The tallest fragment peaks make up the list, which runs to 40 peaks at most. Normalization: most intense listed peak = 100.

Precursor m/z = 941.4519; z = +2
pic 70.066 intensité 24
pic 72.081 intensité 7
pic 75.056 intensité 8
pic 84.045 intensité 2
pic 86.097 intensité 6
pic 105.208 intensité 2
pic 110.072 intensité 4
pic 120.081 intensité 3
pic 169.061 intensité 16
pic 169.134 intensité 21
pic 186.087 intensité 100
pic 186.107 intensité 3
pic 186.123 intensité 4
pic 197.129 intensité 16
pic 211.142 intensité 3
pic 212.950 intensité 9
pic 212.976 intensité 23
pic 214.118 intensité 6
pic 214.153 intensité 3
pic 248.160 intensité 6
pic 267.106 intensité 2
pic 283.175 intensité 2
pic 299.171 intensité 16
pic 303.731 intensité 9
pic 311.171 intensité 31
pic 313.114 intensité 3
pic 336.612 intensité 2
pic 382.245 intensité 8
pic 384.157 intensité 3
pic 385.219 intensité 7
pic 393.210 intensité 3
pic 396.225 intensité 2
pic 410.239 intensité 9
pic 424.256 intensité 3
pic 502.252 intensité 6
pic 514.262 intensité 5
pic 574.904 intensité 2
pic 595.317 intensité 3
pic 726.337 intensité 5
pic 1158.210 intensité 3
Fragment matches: 248.16 y2+; 385.22 y3+; 514.26 y4+; 726.34 y6+; 186.09 b2+; 299.17 b3+; 396.23 b4+; 169.06 b2-NH3+; 169.13 int PV-CO; 186.12 int VN-CO; 197.13 int PV; 211.14 int LP; 214.12 int VN; 267.11 int EH; 311.17 int PVN; 410.24 int PVNV; 424.26 int LPVN; 70.07 P immonium; 72.08 V immonium; 84.05 E-H2O immonium; 86.10 L/I immonium; 110.07 H immonium; 120.08 F immonium
Top hit: GQLPVNVGFDEPDEHTK
Probability correct: 90%
Modifications: none | Theoretical neutral mass: 1880.8905 Da | Precursor error: -0.6 ppm | Precursor neutral mass: 1880.889 Da

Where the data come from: Sample from Fructobacillus tropaeoli. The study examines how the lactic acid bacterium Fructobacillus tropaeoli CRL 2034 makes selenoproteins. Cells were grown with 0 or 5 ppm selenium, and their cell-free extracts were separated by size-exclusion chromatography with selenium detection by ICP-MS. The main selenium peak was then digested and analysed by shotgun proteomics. Recorded for this sample: strain: CRL 2034; material: cell-free extract; medium: MRSf; time: 24 h growth; extract: size-exclusion chromatography selenium peak fraction, trypsin digest. Protease: trypsin. Tandem mass spectra were obtained on Q Exactive HF by means of HCD fragmentation.